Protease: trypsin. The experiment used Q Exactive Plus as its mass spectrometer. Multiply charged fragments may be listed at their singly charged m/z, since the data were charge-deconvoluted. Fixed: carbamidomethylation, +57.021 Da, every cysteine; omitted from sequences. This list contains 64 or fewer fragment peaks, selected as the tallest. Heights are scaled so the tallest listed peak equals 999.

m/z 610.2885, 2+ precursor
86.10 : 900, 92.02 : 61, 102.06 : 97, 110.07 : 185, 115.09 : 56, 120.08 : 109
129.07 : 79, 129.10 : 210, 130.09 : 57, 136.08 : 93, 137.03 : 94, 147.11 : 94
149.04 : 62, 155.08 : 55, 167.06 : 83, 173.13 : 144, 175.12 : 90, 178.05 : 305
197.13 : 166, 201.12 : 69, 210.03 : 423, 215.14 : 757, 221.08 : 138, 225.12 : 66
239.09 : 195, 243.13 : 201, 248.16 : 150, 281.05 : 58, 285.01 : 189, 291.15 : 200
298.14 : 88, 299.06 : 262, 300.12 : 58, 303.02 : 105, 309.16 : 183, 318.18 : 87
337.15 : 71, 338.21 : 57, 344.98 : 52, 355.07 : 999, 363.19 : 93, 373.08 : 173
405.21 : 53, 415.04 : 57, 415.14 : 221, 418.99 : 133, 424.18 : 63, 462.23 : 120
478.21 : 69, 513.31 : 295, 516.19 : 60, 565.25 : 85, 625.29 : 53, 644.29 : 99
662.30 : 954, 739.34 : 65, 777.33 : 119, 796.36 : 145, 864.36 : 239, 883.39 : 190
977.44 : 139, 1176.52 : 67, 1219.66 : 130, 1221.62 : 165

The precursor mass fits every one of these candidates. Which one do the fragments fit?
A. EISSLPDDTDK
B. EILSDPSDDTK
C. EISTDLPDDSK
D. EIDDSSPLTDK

Answer: B
Matched b and y ions per candidate: 5 for A, 10 for B, 3 for C and 4 for D.

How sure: high
Matched peaks: 86.10: immonium L/I; 102.06: a1; 129.10: y1-H2O; 130.09: y1-NH3; 147.11: y1; 215.14: a2; 225.12: b2-H2O; 243.13: b2; 248.16: y2; 300.12: internal-SDP; 338.21: b3-H2O; 363.19: y3; 415.14: internal-DPSD; 478.21: y4; 516.19: internal-PSDDT; 565.25: y5; 644.29: y6-H2O; 662.30: y6; 777.33: y7; 864.36: y8; 977.44: y9